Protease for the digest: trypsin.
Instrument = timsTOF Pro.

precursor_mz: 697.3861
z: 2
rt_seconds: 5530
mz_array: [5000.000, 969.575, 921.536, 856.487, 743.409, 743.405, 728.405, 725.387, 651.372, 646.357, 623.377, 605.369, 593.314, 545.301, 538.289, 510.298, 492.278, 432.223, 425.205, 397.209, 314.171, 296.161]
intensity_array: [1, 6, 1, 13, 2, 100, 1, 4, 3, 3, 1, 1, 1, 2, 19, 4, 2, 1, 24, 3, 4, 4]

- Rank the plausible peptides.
  (pyro)-QLAELIPTLEQR, probability 0.99

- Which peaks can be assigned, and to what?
  b3 (296.161), internal LAE (314.171), a4 (397.209), b4 (425.205), y3 (432.223), b5 (538.289), y4 (545.301), a6 (623.377), y5 (646.357), b6 (651.372), y6 (743.405), y7 (856.487), y8 (969.575)

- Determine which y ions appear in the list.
  y3, y4, y5, y6, y7 and y8.

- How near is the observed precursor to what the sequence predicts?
  The theoretical value, m/z 697.3879, yields a relative error of -2.6 ppm.

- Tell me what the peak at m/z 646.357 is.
  The peak at m/z 646.357 is the ion y5, which here means the last 5 residues (TLEQR), charge 1+.